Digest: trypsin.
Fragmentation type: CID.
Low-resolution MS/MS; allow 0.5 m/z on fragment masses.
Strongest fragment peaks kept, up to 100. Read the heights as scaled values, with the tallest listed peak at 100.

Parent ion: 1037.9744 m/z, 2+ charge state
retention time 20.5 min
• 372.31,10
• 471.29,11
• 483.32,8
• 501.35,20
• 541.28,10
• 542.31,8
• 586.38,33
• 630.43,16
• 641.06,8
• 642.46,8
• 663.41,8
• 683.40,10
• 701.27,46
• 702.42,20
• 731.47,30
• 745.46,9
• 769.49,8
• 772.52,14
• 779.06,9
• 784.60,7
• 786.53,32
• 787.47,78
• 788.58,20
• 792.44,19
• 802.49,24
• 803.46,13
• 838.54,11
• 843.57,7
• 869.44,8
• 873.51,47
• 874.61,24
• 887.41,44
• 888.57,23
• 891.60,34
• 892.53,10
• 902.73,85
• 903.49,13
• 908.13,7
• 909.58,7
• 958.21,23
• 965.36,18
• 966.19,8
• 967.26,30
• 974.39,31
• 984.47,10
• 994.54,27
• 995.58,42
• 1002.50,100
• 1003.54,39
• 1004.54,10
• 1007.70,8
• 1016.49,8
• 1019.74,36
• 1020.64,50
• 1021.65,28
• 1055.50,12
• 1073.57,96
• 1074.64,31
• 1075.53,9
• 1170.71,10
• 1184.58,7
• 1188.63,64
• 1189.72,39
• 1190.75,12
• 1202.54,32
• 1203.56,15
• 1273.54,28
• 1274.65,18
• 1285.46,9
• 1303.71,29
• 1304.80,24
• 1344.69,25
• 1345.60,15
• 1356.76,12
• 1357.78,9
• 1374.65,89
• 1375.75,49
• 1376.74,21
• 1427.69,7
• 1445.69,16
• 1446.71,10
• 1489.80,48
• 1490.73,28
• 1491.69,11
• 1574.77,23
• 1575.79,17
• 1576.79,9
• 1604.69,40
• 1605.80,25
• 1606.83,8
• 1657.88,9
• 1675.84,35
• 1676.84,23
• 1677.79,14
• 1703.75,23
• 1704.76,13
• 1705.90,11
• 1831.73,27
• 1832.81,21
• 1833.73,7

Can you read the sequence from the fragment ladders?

The precursor's neutral mass is 2073.934 Da, given m/z 1037.9744 and charge 2+.

In the y series, reading runs from the C-terminus and begins at water plus a proton (19.018):
y ion 372.31: +353.29 = an unread stretch
y ion 501.35: +129.04 = E
y ion 630.43: +129.08 = E
y ion 731.47: +101.04 = T
y ion 802.49: +71.02 = A
y ion 873.51: +71.02 = A
y ion 1073.57: +200.06 = perhaps A + E, or C + P, or L/I + S, or T + V (order unknown)
y ion 1188.63: +115.06 = D
y ion 1303.71: +115.08 = D
y ion 1374.65: +70.94 = A
y ion 1489.80: +115.15 = D
y ion 1604.69: +114.89 = D
y ion 1675.84: +71.15 = A
The last y ion falls 399.10 short of MH+, which corresponds to an unread stretch

The b series is read from the N-terminus and starts from a proton (1.007):
b ion 471.29: +470.28 = an unread stretch
b ion 586.38: +115.09 = D
b ion 701.27: +114.89 = D
b ion 772.52: +71.25 = A
b ion 887.41: +114.89 = D
b ion 1202.54: +315.13 = perhaps E + W (order unknown)
b ion 1273.54: +71.00 = A
b ion 1344.69: +71.15 = A
b ion 1445.69: +101.00 = T
b ion 1574.77: +129.08 = E
b ion 1703.75: +128.98 = E
b ion 1831.73: +127.98 = K/Q
From the final b ion to the full peptide (MH+, water subtracted): 225.20 = perhaps K/Q + P (order unknown)

These steps get as far as [gap 399.10]ADDADD[gap 200.06]AATEE(K/Q)[gap 225.20], leaving the gaps open.

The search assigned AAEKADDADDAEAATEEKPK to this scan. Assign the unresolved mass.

- AAEK: calculated 399.212, observed 399.10
- AE: calculated 200.080, observed 200.06
- PK: calculated 225.148, observed 225.20
Calculated mass 2073.934 Da; observed 2073.934 Da.

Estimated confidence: 0.99
Fragment assignments: 372.31 y3 | 471.29 b5 | 483.32 y4-H2O | 501.35 y4 | 586.38 b6 | 630.43 y5 | 683.40 b7-H2O | 701.27 b7 | 702.42 b7 M+1 | 731.47 y6 | 745.46 y14++ | 772.52 b8 | 784.60 y7-H2O | 802.49 y7 | 803.46 y7 M+1 | 838.54 y16++ | 869.44 b9-H2O | 873.51 y8 | 874.61 y8 M+1 | 887.41 b9 | 888.57 b9 M+1 | 902.73 y17++ | 967.26 y18++ | 984.47 b10-H2O or y9-H2O | 1002.50 y9 or b10 | 1055.50 b11-H2O or y10-H2O | 1073.57 y10 | 1074.64 y10 M+1 | 1170.71 y11-H2O | 1184.58 b12-H2O | 1188.63 y11 | 1189.72 y11 M+1 | 1202.54 b12 | 1203.56 b12 M+1 | 1273.54 b13 | 1274.65 b13 M+1 | 1303.71 y12 | 1304.80 y12 M+1 | 1344.69 b14 | 1345.60 b14 M+1 | 1356.76 y13-H2O | 1357.78 y13-H2O M+1 | 1374.65 y13 | 1375.75 y13 M+1 | 1427.69 b15-H2O | 1445.69 b15 | 1446.71 b15 M+1 | 1489.80 y14 | 1490.73 y14 M+1 | 1574.77 b16 | 1575.79 b16 M+1 | 1604.69 y15 | 1605.80 y15 M+1 | 1675.84 y16 | 1676.84 y16 M+1 | 1703.75 b17 | 1704.76 b17 M+1 | 1831.73 b18 | 1832.81 b18 M+1